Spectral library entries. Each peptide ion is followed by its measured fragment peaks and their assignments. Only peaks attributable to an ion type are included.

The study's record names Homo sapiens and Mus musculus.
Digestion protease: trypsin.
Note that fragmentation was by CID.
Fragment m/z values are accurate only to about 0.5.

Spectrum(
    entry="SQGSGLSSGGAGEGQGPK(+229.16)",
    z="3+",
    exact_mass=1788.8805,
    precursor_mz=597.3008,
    ions=[(237.23, 15, "y2++"), (265.73, 17, "y3++ or b6++"), (358.25, 12, "y1-H2O or y5++"), (376.01, 13, "y1"), (451.24, 15, "y7++"), (473.26, 62, "y2"), (474.19, 24, "y2 isotope"), (512.32, 10, "y3-H2O or b6-H2O"), (530.18, 100, "y3 or b6"), (544.06, 25, "y10++"), (591.35, 54, "prec-H2O+++"), (617.02, 11, "b7"), (621.78, 14, "b15-H2O++ or y12-H2O++"), (650.40, 14, "b16-H2O++"), (659.22, 62, "b16++"), (704.19, 6, "b8"), (715.81, 13, "y14++"), (788.26, 10, "y16++"), (889.31, 6, "b11"), (1075.26, 10, "b13")]
)
P(correct): 0.99

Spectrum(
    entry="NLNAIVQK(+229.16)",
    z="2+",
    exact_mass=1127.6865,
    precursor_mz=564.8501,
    ions=[(228.11, 7, "b2"), (342.00, 3, "b3"), (376.16, 44, "y1"), (377.12, 7, "y1 isotope"), (413.07, 23, "b4"), (414.04, 4, "b4 isotope"), (451.12, 14, "y6++"), (504.46, 98, "y2"), (509.11, 15, "b5-NH3"), (510.07, 4, "b5-NH3 isotope"), (526.13, 49, "b5"), (527.28, 13, "b5 isotope"), (556.05, 53, "prec-H2O++"), (603.33, 100, "y3"), (604.39, 14, "y3 isotope"), (608.23, 13, "b6-NH3"), (625.28, 33, "b6"), (626.31, 7, "b6 isotope"), (716.55, 38, "y4"), (753.34, 14, "b7"), (787.44, 10, "y5"), (901.34, 10, "y6")]
)
P(correct): 0.99